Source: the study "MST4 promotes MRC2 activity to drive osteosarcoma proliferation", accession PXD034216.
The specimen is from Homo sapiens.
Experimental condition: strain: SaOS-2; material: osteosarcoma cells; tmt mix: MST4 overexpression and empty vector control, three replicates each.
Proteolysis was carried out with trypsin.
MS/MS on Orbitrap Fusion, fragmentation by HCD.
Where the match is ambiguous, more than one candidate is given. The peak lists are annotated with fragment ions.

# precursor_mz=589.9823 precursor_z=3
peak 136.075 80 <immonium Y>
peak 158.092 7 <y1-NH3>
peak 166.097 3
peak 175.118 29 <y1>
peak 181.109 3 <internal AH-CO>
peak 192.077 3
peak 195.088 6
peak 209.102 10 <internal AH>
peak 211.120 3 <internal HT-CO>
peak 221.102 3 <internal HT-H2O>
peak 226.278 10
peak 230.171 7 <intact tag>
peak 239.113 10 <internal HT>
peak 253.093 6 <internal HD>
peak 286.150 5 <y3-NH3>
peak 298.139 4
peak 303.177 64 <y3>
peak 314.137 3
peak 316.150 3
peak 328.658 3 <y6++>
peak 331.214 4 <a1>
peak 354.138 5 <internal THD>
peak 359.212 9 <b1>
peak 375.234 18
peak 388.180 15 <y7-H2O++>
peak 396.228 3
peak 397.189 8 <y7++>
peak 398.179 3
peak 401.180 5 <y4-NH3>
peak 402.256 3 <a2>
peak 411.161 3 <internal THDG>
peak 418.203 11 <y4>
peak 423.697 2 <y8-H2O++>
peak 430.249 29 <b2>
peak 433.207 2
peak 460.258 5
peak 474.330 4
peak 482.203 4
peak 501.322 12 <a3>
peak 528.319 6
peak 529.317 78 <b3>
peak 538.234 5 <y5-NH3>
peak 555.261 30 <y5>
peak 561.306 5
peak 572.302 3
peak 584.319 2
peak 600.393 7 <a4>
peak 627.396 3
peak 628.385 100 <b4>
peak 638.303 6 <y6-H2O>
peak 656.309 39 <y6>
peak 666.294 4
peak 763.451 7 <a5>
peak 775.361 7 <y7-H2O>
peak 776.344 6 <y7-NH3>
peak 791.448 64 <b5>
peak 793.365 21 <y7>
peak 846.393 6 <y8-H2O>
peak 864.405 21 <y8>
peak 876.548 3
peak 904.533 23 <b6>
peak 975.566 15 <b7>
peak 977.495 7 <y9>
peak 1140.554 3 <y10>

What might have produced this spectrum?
{"[TMT6plex]-EAVVYLAHTHDGAR": 0.99}

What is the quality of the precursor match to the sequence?
Theoretical m/z = 589.9828, thus error = -0.9 ppm.